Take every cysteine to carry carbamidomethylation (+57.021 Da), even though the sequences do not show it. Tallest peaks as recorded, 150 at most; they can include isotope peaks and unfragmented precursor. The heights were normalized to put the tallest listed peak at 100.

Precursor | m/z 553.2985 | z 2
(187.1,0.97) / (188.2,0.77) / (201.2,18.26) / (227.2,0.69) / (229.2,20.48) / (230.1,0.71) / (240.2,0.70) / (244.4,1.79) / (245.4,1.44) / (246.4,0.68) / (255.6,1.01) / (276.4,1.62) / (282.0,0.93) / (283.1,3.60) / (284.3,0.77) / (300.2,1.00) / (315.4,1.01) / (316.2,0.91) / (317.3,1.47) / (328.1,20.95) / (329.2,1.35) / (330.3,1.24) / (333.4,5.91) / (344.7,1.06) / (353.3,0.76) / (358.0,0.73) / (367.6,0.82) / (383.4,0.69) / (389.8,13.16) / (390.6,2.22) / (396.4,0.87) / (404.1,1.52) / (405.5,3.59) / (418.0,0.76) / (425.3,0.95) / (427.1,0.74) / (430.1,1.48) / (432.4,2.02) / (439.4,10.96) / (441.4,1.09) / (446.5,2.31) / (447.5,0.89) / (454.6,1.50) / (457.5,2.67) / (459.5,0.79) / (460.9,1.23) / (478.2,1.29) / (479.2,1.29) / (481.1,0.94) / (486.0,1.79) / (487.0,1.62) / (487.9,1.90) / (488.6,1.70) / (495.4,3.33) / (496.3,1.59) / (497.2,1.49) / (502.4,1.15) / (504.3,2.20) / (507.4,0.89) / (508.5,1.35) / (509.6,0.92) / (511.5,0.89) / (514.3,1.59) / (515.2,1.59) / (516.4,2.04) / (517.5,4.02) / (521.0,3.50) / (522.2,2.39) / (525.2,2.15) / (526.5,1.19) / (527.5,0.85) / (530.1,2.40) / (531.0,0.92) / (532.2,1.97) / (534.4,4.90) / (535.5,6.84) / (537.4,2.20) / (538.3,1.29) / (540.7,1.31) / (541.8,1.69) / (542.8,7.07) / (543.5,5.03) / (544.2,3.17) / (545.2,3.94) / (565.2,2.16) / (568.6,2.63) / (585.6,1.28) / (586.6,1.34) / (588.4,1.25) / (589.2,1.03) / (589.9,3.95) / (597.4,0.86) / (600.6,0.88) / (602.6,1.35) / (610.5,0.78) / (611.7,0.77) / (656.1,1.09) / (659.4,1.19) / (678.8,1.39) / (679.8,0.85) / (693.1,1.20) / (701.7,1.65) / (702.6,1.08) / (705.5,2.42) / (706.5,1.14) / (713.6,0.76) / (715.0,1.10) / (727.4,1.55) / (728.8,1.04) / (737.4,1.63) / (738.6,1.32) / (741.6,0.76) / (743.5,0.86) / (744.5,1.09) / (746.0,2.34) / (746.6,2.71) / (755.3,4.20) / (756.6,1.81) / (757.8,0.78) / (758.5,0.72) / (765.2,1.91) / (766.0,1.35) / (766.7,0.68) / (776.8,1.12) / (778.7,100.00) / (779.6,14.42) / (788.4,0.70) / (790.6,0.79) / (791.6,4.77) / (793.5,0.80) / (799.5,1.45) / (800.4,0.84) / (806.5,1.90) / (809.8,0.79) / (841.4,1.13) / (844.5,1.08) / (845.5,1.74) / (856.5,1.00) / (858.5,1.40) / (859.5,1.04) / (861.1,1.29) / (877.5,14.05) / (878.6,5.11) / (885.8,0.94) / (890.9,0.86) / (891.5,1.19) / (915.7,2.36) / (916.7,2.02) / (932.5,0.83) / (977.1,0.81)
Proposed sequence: EVVQ[Deamidated]NFIQK
Probability correct: 20%
Next best: EVVQN[Deamidated]FIQK [20%]; DIVPLYETR [15%]
Observed mass: 1104.582 Da
Fragment ions (top candidate): 535.5: y4 | 778.7: y6 | 389.8: y6^2 | 877.5: y7 | 229.2: b2 | 328.1: b3 | 201.2: a2 | 439.4: y7^2 or b4-18 | 779.6: y6 13C | 878.6: y7 13C

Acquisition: Species of origin: Arabidopsis thaliana. The study identifies Arabidopsis proteins whose phosphorylation changes quickly after hyperosmotic stress (5 min of 0.3 M mannitol). Discovery runs used reciprocal 15N metabolic labeling, each run mixing a treated and a control sample. SCX fractions of the soluble fraction were TiO2-enriched and analysed on an LTQ Orbitrap; targeted SRM validation was done separately. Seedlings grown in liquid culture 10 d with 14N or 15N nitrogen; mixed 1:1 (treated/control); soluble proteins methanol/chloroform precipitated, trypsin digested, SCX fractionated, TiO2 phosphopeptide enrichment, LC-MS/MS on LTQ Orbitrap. Recorded for this sample: strain: Columbia-0; genotype: wild type; time: 10 d growth, 5 min treatment; medium: modified Murashige and Skoog liquid medium with 1% sucrose; extract: soluble fraction, phosphopeptides enriched by TiO2; fraction: SCX fraction 7. MS/MS acquired on LTQ Orbitrap. Expect fragment mass errors of up to 0.5 m/z.